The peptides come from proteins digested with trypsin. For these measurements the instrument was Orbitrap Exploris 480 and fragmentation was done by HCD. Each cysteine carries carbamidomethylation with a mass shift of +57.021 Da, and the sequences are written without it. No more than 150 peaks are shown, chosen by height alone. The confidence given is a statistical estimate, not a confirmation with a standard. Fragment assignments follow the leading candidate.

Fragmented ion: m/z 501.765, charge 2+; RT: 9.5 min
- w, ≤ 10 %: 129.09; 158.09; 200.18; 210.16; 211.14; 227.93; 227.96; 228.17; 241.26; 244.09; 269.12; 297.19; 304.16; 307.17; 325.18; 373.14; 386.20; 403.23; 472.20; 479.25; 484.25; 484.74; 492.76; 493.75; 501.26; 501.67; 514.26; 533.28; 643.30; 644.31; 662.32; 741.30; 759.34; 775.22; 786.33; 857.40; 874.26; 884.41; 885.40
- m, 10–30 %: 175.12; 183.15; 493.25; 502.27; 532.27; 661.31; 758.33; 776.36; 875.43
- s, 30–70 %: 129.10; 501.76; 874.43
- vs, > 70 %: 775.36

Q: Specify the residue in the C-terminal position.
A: Arginine (R).

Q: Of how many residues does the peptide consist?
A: It contains 8 residues.

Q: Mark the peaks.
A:
175.12 y1
304.16 y2
403.23 y3
532.27 y4
661.31 y5
775.36 y6
874.43 y7
228.17 b2
158.09 y1-NH3
386.20 y3-NH3
514.26 y4-H2O
643.30 y5-H2O
758.33 y6-NH3
857.40 y7-NH3
210.16 b2-H2O
211.14 b2-NH3
325.18 b3-NH3
200.18 a2
492.76 parent-H2O++
493.25 parent-NH3++
501.76 parent++
244.09 internal NE
373.14 internal NEE
472.20 internal VNEE
493.75 parent-NH3++ 13C
502.27 parent++ 13C
533.28 y4 13C
644.31 y5-H2O 13C
662.32 y5 13C
759.34 y6-NH3 13C
776.36 y6 13C
875.43 y7 13C

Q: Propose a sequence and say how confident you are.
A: KVNEEVER (99%)

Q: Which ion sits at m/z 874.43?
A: m/z 874.43 is labelled y7, which refers to the last 7 residues (VNEEVER), charge 1+.